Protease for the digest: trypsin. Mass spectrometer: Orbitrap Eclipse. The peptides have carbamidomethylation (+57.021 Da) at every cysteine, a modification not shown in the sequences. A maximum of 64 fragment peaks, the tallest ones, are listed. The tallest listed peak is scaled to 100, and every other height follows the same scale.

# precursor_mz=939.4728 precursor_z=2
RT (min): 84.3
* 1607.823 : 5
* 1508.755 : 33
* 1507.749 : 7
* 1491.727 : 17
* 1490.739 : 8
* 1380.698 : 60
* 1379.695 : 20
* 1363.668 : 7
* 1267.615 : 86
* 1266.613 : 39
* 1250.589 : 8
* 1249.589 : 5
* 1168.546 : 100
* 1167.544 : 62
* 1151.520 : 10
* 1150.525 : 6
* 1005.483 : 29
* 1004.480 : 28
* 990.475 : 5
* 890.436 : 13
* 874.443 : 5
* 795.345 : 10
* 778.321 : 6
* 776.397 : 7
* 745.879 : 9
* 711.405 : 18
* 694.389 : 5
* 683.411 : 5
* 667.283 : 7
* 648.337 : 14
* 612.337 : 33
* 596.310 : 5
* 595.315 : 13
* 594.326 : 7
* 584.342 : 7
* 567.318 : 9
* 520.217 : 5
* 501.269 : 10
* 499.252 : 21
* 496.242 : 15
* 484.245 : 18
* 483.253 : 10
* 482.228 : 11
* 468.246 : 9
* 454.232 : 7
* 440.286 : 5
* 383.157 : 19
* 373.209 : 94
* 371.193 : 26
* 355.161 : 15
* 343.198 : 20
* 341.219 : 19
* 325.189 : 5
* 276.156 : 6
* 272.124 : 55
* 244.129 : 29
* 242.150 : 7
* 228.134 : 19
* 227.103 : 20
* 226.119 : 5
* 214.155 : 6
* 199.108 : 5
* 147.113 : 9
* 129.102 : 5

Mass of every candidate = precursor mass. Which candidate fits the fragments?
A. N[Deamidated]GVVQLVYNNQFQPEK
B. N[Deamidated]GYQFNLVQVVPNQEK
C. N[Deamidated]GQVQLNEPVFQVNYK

A: N[Deamidated]GVVQLVYNNQFQPEK. b and y ions matched to peaks: 17 for A, 2 for B and 1 for C.

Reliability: very likely
Peaks accounted for:
147.113	y1
276.156	y2
373.209	y3
501.269	y4
648.337	y5
776.397	y6
890.436	y7
1004.480	y8
1167.544	y9
1266.613	y10
1379.695	y11
1507.749	y12
272.124	b3
371.193	b4
499.252	b5
612.337	b6
711.405	b7
129.102	y1-H2O
483.253	y4-H2O
484.245	y4-NH3
1150.525	y9-NH3
1249.589	y10-NH3
1490.739	y12-NH3
482.228	b5-NH3
594.326	b6-H2O
595.315	b6-NH3
244.129	a3
343.198	a4
584.342	a6
683.411	a7
199.108	int PE-CO
214.155	int QL-CO
226.119	int QP
227.103	int PE
228.134	int VQ
242.150	int QL
341.219	int VQL
355.161	int QPE
440.286	int VVQL
520.217	int YNNQ
1005.483	y8 iso1
1250.589	y10-NH3 iso1